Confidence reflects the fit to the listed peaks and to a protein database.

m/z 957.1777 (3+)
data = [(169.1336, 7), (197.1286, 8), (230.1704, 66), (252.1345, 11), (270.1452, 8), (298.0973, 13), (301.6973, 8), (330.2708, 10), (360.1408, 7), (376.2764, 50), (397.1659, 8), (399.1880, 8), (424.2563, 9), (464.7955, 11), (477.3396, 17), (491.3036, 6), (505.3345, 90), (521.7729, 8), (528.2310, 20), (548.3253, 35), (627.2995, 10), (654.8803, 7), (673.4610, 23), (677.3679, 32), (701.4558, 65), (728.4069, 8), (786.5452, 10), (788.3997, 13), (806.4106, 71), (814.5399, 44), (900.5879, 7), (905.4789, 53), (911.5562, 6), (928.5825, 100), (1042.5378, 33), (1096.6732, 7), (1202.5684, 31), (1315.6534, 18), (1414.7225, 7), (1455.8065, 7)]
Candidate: K[+229.1629]FPVLNPATEEVIC[+57.0215]HVEEGDK[+229.1629] (90%); [+229.1629]-KFPVLNPATEEVIC[+57.0215]HVEEGDK[+229.1629] (10%)
The peaks do not settle the modification site.
Formula: C122[13C]8H207N29[15N]2O39S
Calculated monoisotopic mass: 2868.5097 Da
Backbone bonds with an ion: 16 of 20
Neutral mass: 2868.511 Da
Peak labels for the first candidate:
internal PV-CO	169.1336
internal PV	197.1286
whole tag	230.1704
internal PAT-H2O	252.1345
internal PAT	270.1452
internal C[+57.0215]H	298.0973
b3²⁺	301.6973
a1	330.2708
internal TEE	360.1408
y1	376.2764
internal C[+57.0215]HV	397.1659
internal PATE	399.1880
internal PVLN	424.2563
b6²⁺	464.7955
a2	477.3396
y2	491.3036
b2	505.3345
y7²⁺	521.7729
internal PATEE	528.2310
y3	548.3253
internal PATEEV	627.2995
b10-H2O²⁺	654.8803
a4	673.4610
y4	677.3679
b4	701.4558
b11²⁺	728.4069
a5	786.5452
y5-H2O	788.3997
y5	806.4106
b5	814.5399
a6	900.5879
y6	905.4789
b6-NH3	911.5562
b6	928.5825
y7	1042.5378
b8	1096.6732
y8	1202.5684
y9	1315.6534
y10	1414.7225
b11	1455.8065

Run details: The origin of the sample is Mus musculus. Sample conditions: run type: fraction series; material: liver; genotype: Hlcs floxed; time: 24 h fasted; tmt mix: eGFP-injected control and iCre-injected Hlcs liver knockout; fraction: 1. Digested with trypsin. How were the spectra acquired? On Orbitrap Fusion Lumos, using HCD.